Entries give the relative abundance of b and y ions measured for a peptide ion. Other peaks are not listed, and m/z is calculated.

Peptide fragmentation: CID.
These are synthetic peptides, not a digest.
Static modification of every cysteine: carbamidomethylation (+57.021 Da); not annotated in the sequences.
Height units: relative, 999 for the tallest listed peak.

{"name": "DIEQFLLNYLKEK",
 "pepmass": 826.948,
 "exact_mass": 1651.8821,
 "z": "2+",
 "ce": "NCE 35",
 "masses": [276.155, 358.161, 404.250, 454.266, 486.219, 510.808, 517.334, 584.342, 633.288, 648.372, 680.398, 689.374, 712.893, 746.372, 769.435, 794.441, 859.456, 907.525, 973.499, 1020.609, 1136.562, 1167.677, 1249.646, 1295.736, 1377.741, 1424.778, 1506.784],
 "heights": [110, 97, 185, 42, 132, 11, 162, 75, 320, 327, 299, 18, 511, 273, 622, 906, 141, 999, 54, 889, 209, 740, 108, 220, 19, 100, 169],
 "assignment": ["y2", "b3", "y3", "y7²⁺", "b4", "y8²⁺", "y4", "y9²⁺", "b5", "y10²⁺", "y5", "b11²⁺", "y11²⁺", "b6", "y12²⁺", "y6", "b7", "y7", "b8", "y8", "b9", "y9", "b10", "y10", "b11", "y11", "b12"]}

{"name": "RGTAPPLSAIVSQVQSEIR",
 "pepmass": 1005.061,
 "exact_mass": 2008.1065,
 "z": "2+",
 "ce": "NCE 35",
 "masses": [288.203, 315.178, 386.215, 417.246, 426.240, 482.782, 483.267, 504.278, 523.285, 532.317, 580.320, 615.346, 632.336, 639.862, 689.396, 693.404, 715.404, 731.405, 753.425, 780.436, 812.457, 847.975, 851.473, 859.463, 861.463, 898.499, 918.005, 927.010, 946.495, 964.557, 1045.564, 1063.626, 1150.658, 1158.648, 1229.685, 1278.716, 1316.717, 1377.785, 1429.801, 1505.844, 1526.854, 1592.875, 1623.906, 1694.944, 1721.918, 1835.002, 1853.013],
 "heights": [112, 53, 207, 44, 132, 140, 140, 125, 29, 52, 79, 103, 133, 31, 67, 180, 56, 170, 63, 209, 445, 164, 349, 140, 98, 33, 99, 103, 417, 983, 249, 534, 172, 155, 261, 257, 276, 321, 114, 257, 164, 79, 711, 176, 999, 355, 334],
 "assignment": ["y2", "b3", "b4", "y3", "b9²⁺", "b10²⁺", "b5", "y4", "y9²⁺", "b11²⁺", "b6", "y11²⁺", "y5", "b13²⁺", "b14²⁺", "b7", "y13²⁺", "y6", "b15²⁺", "b8", "y15²⁺", "y16²⁺", "b9", "y7", "b17²⁺", "y17²⁺", "b18²⁺", "y18²⁺", "y8", "b10", "y9", "b11", "b12", "y10", "y11", "b13", "y12", "b14", "y13", "b15", "y14", "b16", "y15", "y16", "b17", "b18", "y18"]}

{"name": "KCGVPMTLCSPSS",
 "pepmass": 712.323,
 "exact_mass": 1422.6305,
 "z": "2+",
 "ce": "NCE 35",
 "masses": [289.133, 290.135, 337.162, 346.154, 377.167, 444.228, 445.223, 524.243, 537.197, 542.276, 616.285, 650.281, 659.801, 673.316, 751.329, 774.364, 882.370, 887.448, 979.422, 1047.478, 1078.491, 1134.510, 1135.512, 1295.543],
 "heights": [40, 165, 10, 13, 102, 15, 553, 13, 130, 48, 49, 144, 200, 147, 109, 136, 17, 223, 999, 174, 17, 292, 187, 3],
 "assignment": ["b2", "y3", "b6²⁺", "b3", "y4", "b8²⁺", "b4", "b9²⁺", "y5", "b5", "b11²⁺", "y6", "b12²⁺", "b6", "y7", "b7", "y8", "b8", "y9", "b9", "y10", "b10", "y11", "y12"]}

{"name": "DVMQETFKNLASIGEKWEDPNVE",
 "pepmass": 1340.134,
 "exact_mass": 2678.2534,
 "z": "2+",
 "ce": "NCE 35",
 "masses": [458.225, 474.202, 573.251, 603.244, 639.313, 658.312, 702.294, 704.292, 737.346, 739.371, 832.403, 851.360, 888.373, 896.451, 979.455, 988.492, 989.491, 1016.468, 1039.016, 1054.012, 1093.498, 1103.537, 1111.525, 1145.511, 1167.566, 1202.532, 1206.582, 1217.073, 1233.086, 1266.607, 1277.620, 1282.620, 1315.616, 1364.651, 1402.649, 1473.686, 1477.736, 1534.757, 1586.770, 1663.800, 1700.813, 1791.895, 1828.908, 1975.976, 1977.974],
 "heights": [185, 7, 28, 24, 5, 8, 14, 29, 7, 7, 7, 47, 46, 11, 20, 9, 31, 143, 37, 32, 63, 92, 999, 32, 26, 298, 85, 29, 28, 177, 98, 100, 54, 25, 123, 80, 109, 12, 35, 47, 67, 69, 41, 13, 24],
 "assignment": ["y4", "b4", "y5", "b5", "b11²⁺", "y11²⁺", "y6", "b6", "y13²⁺", "b13²⁺", "b15²⁺", "b7", "y7", "b16²⁺", "b8", "y17²⁺", "b17²⁺", "y8", "y18²⁺", "b18²⁺", "b9", "y19²⁺", "b19²⁺", "y9", "y20²⁺", "y10", "b10", "b21²⁺", "y21²⁺", "b22²⁺", "b11", "y22²⁺", "y11", "b12", "y12", "y13", "b13", "b14", "y14", "b15", "y15", "b16", "y16", "y17", "b17"]}

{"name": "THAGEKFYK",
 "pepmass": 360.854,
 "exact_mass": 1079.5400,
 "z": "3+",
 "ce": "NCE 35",
 "masses": [120.061, 147.113, 229.126, 239.114, 293.173, 310.151, 310.176, 312.659, 367.172, 386.193, 386.205, 421.724, 457.245, 467.725, 490.253, 496.215, 585.340, 624.310, 714.382, 771.378, 771.404, 842.441],
 "heights": [72, 350, 235, 485, 225, 368, 368, 353, 206, 476, 476, 999, 572, 699, 624, 376, 75, 100, 74, 26, 26, 4],
 "assignment": ["b2²⁺", "y1", "y3²⁺", "b2", "y4²⁺", "b3", "y2", "b6²⁺", "b4", "b7²⁺", "y6²⁺", "y7²⁺", "y3", "b8²⁺", "y8²⁺", "b5", "y4", "b6", "y5", "b7", "y6", "y7"]}

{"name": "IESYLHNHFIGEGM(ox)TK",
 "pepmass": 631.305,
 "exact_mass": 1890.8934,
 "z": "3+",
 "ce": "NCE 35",
 "masses": [243.134, 248.160, 330.166, 372.190, 376.186, 429.211, 449.721, 452.217, 493.229, 497.741, 518.250, 571.275, 575.271, 581.260, 606.313, 627.817, 638.281, 643.801, 656.328, 700.343, 743.372, 749.360, 751.365, 781.875, 822.877, 825.391, 873.401, 889.912, 898.434, 994.474, 1035.493, 1141.542, 1149.536],
 "heights": [79, 24, 8, 10, 8, 8, 32, 38, 2, 79, 43, 248, 106, 33, 35, 8, 82, 73, 15, 47, 32, 4, 165, 85, 34, 999, 46, 177, 79, 34, 10, 3, 5],
 "assignment": ["b2", "y2", "b3", "b6²⁺", "y7²⁺", "b7²⁺", "y8²⁺", "y4", "b4", "b8²⁺", "y9²⁺", "b9²⁺", "y10²⁺", "y5", "b5", "b10²⁺", "y6", "y11²⁺", "b11²⁺", "y12²⁺", "b6", "b13²⁺", "y7", "y13²⁺", "b14²⁺", "y14²⁺", "b15²⁺", "y15²⁺", "y8", "b8", "y9", "b9", "y10"]}

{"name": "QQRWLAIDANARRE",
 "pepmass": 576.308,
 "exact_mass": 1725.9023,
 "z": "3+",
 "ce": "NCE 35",
 "masses": [207.116, 257.124, 266.154, 300.156, 304.162, 323.175, 358.694, 392.217, 413.226, 416.207, 460.263, 472.749, 506.272, 508.268, 531.300, 541.791, 564.810, 599.305, 634.331, 645.343, 657.849, 712.381, 712.389, 716.380, 735.900, 783.426, 790.432, 831.407, 896.510, 944.491, 1011.537, 1082.574, 1196.617, 1267.654, 1423.755],
 "heights": [4, 10, 8, 26, 30, 13, 887, 26, 43, 37, 18, 50, 36, 128, 50, 24, 999, 28, 19, 19, 157, 81, 81, 28, 14, 84, 266, 15, 23, 2, 332, 5, 3, 2, 1],
 "assignment": ["b3²⁺", "b2", "y4²⁺", "b4²⁺", "y2", "y5²⁺", "y6²⁺", "b6²⁺", "b3", "y7²⁺", "y3", "y8²⁺", "b8²⁺", "y9²⁺", "y4", "b9²⁺", "y10²⁺", "b4", "b11²⁺", "y5", "y11²⁺", "b12²⁺", "b5", "y6", "y12²⁺", "b6", "b13²⁺", "y7", "b7", "y8", "b8", "b9", "b10", "b11", "b12"]}

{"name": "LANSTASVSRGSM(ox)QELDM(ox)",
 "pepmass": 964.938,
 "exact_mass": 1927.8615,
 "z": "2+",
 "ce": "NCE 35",
 "masses": [281.080, 299.171, 386.203, 394.164, 487.251, 494.265, 523.207, 558.288, 566.291, 593.247, 642.782, 645.320, 651.265, 686.298, 744.389, 768.360, 772.340, 798.301, 815.856, 824.902, 831.421, 882.415, 885.333, 908.396, 942.354, 987.522, 1044.543, 1098.455, 1131.575, 1185.487, 1278.611, 1284.556, 1371.588, 1406.669, 1442.625, 1535.712, 1543.673, 1630.705, 1648.796, 1763.823],
 "heights": [69, 21, 38, 128, 98, 17, 112, 54, 18, 54, 25, 48, 110, 69, 258, 438, 19, 190, 149, 416, 134, 999, 146, 149, 248, 260, 87, 224, 215, 497, 292, 131, 236, 207, 124, 314, 36, 25, 217, 37],
 "assignment": ["y2", "b3", "b4", "y3", "b5", "b10²⁺", "y4", "b6", "b12²⁺", "y10²⁺", "y11²⁺", "b7", "y5", "y12²⁺", "b8", "b15²⁺", "y14²⁺", "y6", "y15²⁺", "b16²⁺", "b9", "b17²⁺", "y7", "y17²⁺", "y8", "b10", "b11", "y9", "b12", "y10", "b13", "y11", "y12", "b14", "y13", "b15", "y14", "y15", "b16", "b17"]}

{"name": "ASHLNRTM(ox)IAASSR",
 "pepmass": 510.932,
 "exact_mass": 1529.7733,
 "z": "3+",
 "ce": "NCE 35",
 "masses": [159.076, 175.095, 175.119, 205.113, 210.614, 246.132, 262.135, 262.151, 296.135, 340.185, 349.183, 409.219, 420.220, 426.716, 464.227, 491.257, 504.766, 520.769, 523.262, 556.287, 561.788, 591.806, 604.341, 618.330, 635.322, 678.838, 679.363, 686.859, 730.375, 751.377, 780.411, 852.424, 927.447, 1040.531],
 "heights": [8, 12, 12, 3, 1, 6, 7, 7, 141, 26, 38, 93, 121, 15, 104, 250, 261, 77, 13, 57, 426, 37, 110, 999, 14, 21, 15, 105, 11, 18, 9, 19, 8, 1],
 "assignment": ["b2", "y3²⁺", "y1", "b4²⁺", "y4²⁺", "y5²⁺", "b5²⁺", "y2", "b3", "b6²⁺", "y3", "b4", "y4", "y8²⁺", "b8²⁺", "y5", "y9²⁺", "b9²⁺", "b5", "b10²⁺", "y10²⁺", "b11²⁺", "y6", "y11²⁺", "b12²⁺", "b13²⁺", "b6", "y12²⁺", "y13²⁺", "y7", "b7", "y8", "b8", "b9"]}

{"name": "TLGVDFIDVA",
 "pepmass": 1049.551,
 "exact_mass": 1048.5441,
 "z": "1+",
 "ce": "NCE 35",
 "masses": [371.229, 417.234, 486.256, 564.303, 633.324, 679.330, 746.408, 778.398, 835.420, 861.435, 960.504],
 "heights": [13, 21, 58, 25, 148, 26, 386, 7, 69, 679, 999],
 "assignment": ["b4", "y4", "b5", "y5", "b6", "y6", "b7", "y7", "y8", "b8", "b9"]}